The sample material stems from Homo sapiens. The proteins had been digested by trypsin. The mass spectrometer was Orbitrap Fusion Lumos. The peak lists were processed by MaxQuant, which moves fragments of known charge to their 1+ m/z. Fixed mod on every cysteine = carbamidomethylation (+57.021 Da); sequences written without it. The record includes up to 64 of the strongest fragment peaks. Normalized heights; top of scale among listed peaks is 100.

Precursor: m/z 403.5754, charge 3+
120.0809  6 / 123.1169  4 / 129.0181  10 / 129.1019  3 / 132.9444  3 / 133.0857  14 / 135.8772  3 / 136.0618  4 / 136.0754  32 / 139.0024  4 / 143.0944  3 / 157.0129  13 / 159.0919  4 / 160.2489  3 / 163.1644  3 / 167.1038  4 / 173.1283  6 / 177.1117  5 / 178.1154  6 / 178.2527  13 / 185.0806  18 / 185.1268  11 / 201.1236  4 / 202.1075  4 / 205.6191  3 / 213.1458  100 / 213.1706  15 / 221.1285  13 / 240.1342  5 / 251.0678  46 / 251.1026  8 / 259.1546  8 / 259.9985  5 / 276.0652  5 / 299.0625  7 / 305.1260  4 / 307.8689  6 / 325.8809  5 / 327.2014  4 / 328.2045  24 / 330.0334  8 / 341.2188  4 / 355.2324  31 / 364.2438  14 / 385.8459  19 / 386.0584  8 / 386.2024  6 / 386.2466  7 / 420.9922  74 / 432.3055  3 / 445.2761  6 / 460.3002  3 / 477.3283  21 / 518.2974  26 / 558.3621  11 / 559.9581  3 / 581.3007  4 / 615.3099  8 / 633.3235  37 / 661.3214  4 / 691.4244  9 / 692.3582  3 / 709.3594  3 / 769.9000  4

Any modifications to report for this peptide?
Yep: a heavy SILAC label on K1 and a heavy SILAC label on R10.

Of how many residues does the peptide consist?
Residues: 10.

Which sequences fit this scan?
K[+8.0142]NILVDYGLR[+10.0083]
Certainty: 99%

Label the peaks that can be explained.
y1 +R[+10.0083] at 185.1268, y3 +GL at 355.2324, y4 +Y at 518.2974, y5 +D at 633.3235, b3 +K[+8.0142]NI at 364.2438, b4 +L at 477.3283, b6 +VD at 691.4244, y5-18 at 615.3099, b4-17 at 460.3002, internal NIL at 341.2188, imm Y at 136.0754